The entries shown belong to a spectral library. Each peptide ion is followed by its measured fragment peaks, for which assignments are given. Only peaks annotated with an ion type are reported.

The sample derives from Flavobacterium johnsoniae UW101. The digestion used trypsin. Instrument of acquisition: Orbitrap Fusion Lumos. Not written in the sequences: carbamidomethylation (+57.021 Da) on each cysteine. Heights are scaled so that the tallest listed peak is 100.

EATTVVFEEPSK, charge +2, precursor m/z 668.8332
129.102, 36% [y1-H2O]
130.085, 13% [y1-NH3]
147.112, 39% [y1]
173.091, 19% [a2]
201.086, 15% [b2]
284.123, 17% [b3-H2O]
331.197, 82% [y3]
385.171, 29% [b4-H2O]
442.228, 18% [y4-H2O]
460.239, 19% [y4]
589.282, 21% [y5]
736.349, 60% [y6]
835.417, 100% [y7]
934.486, 37% [y8]
1035.530, 15% [y9]
Confidence: 0.99

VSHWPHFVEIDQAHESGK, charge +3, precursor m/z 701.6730
235.119, 60% [internal PH]
285.135, 26% [internal HF]
291.166, 35% [y3]
306.156, 39% [b3-H2O]
324.146, 36% [internal HW]
324.166, 100% [b3]
372.683, 76% [b6²⁺]
446.217, 86% [b7²⁺]
482.252, 41% [a4]
495.751, 46% [b8²⁺]
496.253, 47% [b8²⁺+i]
510.249, 31% [b4]
557.269, 35% [y5]
558.262, 28% [internal HWPH]
560.274, 44% [b9²⁺]
628.308, 34% [y6]
744.356, 54% [b6]
748.863, 38% [y13²⁺]
749.362, 52% [y13²⁺+i]
797.391, 62% [y14²⁺]
871.394, 86% [y8]
881.913, 27% [y15-NH3²⁺]
984.473, 81% [y9]
1113.517, 100% [y10]
1212.578, 69% [y11]
1359.656, 42% [y12]
1360.660, 42% [y12+i]
Confidence: 0.99

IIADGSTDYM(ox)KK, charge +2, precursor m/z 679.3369
129.102, 7% [y1-H2O]
147.113, 4% [y1]
187.071, 4% [internal AD]
199.180, 100% [a2]
227.175, 45% [b2]
275.208, 5% [y2]
298.212, 8% [b3]
357.178, 5% [internal IADG]
473.222, 7% [y8²⁺]
530.730, 5% [y9²⁺]
566.254, 17% [y10²⁺]
585.307, 10% [y4]
622.796, 7% [y11²⁺]
647.335, 5% [parent-CH4SO²⁺]
737.382, 5% [y6-CH4SO]
881.438, 16% [y8-CH4SO]
888.414, 6% [y7]
945.434, 20% [y8]
996.464, 16% [y9-CH4SO]
1042.452, 4% [y9-H2O]
1060.462, 22% [y9]
1067.500, 51% [y10-CH4SO]
1113.488, 10% [y10-H2O]
1131.498, 70% [y10]
Confidence: 0.99